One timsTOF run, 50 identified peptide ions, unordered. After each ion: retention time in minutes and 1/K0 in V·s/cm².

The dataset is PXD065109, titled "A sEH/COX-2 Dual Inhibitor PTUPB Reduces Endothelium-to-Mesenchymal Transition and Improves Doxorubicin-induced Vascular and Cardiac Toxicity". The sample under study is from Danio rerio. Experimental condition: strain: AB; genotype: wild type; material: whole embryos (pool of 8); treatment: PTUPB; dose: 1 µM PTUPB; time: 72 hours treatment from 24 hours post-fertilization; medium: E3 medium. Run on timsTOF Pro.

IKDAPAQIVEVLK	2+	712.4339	67.9	1.019
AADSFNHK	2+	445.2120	7.8	0.756
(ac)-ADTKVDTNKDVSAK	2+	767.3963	20.7	0.996
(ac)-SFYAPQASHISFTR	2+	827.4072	61.2	1.103
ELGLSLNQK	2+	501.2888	34.2	0.817
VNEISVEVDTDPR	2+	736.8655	48.4	0.985
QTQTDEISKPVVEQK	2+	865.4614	24.5	1.098
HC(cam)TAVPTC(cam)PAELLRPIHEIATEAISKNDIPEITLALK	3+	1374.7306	69.6	1.228
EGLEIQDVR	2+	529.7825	52.4	0.821
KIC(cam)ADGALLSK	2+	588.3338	27.9	0.902
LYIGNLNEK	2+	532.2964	33.7	0.850
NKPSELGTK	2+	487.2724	16.0	0.784
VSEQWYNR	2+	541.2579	26.8	0.816
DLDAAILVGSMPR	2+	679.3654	66.5	1.009
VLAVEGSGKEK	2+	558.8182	20.3	0.902
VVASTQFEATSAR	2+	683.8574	27.3	0.933
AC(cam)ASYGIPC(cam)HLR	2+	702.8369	63.6	0.969
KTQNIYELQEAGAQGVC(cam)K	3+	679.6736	60.3	0.832
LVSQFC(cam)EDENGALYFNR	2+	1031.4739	58.7	1.122
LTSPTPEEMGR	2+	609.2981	27.6	0.861
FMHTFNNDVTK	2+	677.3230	28.5	0.943
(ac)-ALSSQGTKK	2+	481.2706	18.3	0.798
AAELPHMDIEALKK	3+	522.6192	68.2	0.762
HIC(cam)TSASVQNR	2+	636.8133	19.0	0.888
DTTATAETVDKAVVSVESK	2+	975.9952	59.6	1.157
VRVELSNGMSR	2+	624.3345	27.0	0.915
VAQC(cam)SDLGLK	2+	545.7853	26.9	0.833
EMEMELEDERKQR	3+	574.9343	25.7	0.793
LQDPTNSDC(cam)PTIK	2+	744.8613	40.4	0.958
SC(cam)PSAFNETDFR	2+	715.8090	51.3	0.946
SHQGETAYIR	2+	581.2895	20.7	0.873
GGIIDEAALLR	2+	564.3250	67.3	0.847
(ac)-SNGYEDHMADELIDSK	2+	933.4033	53.8	1.104
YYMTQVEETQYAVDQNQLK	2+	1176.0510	54.5	1.221
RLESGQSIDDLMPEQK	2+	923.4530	64.5	1.088
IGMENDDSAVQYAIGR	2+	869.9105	55.5	1.029
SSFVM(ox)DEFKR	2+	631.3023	29.6	0.891
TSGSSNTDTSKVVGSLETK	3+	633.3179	57.6	0.849
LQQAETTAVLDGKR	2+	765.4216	27.1	1.029
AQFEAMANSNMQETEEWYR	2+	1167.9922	57.8	1.183
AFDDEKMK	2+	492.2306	20.4	0.805
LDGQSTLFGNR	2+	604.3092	55.5	0.874
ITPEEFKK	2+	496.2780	23.6	0.804
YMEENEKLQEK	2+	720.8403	21.8	0.968
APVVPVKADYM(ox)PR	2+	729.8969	62.7	1.053
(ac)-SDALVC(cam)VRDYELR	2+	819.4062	61.1	1.062
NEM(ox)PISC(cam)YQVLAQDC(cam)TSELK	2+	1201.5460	55.2	1.220
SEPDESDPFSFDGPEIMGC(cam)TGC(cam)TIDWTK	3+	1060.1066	66.3	1.028
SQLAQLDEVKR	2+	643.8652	28.1	0.928
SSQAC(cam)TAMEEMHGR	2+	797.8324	24.6	1.016